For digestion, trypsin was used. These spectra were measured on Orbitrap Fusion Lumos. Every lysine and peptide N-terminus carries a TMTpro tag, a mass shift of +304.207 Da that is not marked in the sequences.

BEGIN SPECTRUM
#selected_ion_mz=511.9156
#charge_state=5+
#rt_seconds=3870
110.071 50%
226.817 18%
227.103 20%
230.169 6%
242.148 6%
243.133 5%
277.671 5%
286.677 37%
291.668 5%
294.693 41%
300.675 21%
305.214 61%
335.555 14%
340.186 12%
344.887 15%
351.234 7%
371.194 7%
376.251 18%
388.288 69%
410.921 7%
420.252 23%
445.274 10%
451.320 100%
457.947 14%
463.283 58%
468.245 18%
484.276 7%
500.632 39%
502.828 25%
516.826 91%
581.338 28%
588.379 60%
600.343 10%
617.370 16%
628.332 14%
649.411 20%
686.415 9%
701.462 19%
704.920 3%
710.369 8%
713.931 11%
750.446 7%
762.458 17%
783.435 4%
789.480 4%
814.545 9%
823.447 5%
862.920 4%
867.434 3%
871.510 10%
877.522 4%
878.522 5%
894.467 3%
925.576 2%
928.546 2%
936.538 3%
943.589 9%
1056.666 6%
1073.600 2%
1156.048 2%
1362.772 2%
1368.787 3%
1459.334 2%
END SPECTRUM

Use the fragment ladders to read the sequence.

The precursor is at m/z 511.9156, its charge is 5+, and its neutral mass is 2554.542 Da.

y-ion ladder, read starting at the C-terminus, from H2O plus a proton (19.018):
y1 451.320: +432.302 = K(+304.21)
y2 588.379: +137.059 = H
y3 701.462: +113.083 = L/I
y4 814.545: +113.083 = L/I
y5 943.589: +129.044 = E
y6 1056.666: +113.077 = L/I
Whole peptide (MH+) minus the last y ion: 1498.88 = an unassigned stretch

b series from the N-terminal end, starting value H+ (1.007):
b1 376.251: +375.244 = A with the terminal +304.21
b2 463.283: +87.032 = S
b3 600.343: +137.060 = H

b 600.343 plus y 1056.666 differs from the neutral mass plus two protons by 899.55 = an unassigned stretch

So far the sequence reads ASH(899.55 Da)LELLHK, with masses in place of the unread parts. L is written for L/I.

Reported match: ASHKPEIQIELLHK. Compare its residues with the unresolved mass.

K[TMTpro]PEIQ weighs 899.540, for the gap of 899.55.
Calculated mass 2554.542 Da; observed 2554.542 Da.

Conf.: firm, 99%
Annotated peaks: 110.071 = H immonium; 227.103 = internal-PE; 242.148 = internal-IQ; 243.133 = internal-EI; 291.668 = b3-H2O^2+; 294.693 = y2^2+; 300.675 = b3^2+; 305.214 = whole tag; 340.186 = internal-PEI; 344.887 = b4^3+; 351.234 = y3^2+; 371.194 = internal-EIQ; 376.251 = b1; 420.252 = b6^3+; 445.274 = b2-H2O; 451.320 = y1; 457.947 = b7^3+; 463.283 = b2; 468.245 = internal-PEIQ; 484.276 = internal-EIQI; 500.632 = b8^3+; 516.826 = b4^2+; 581.338 = b10^3+; 588.379 = y2; 600.343 = b3; 649.411 = y8^2+; 686.415 = b7^2+; 701.462 = y3; 710.369 = internal-PEIQIE; 713.931 = y9^2+; 750.446 = b8^2+; 762.458 = y10^2+; 814.545 = y4; 871.510 = b10^2+; 925.576 = y5-H2O; 943.589 = y5; 1056.666 = y6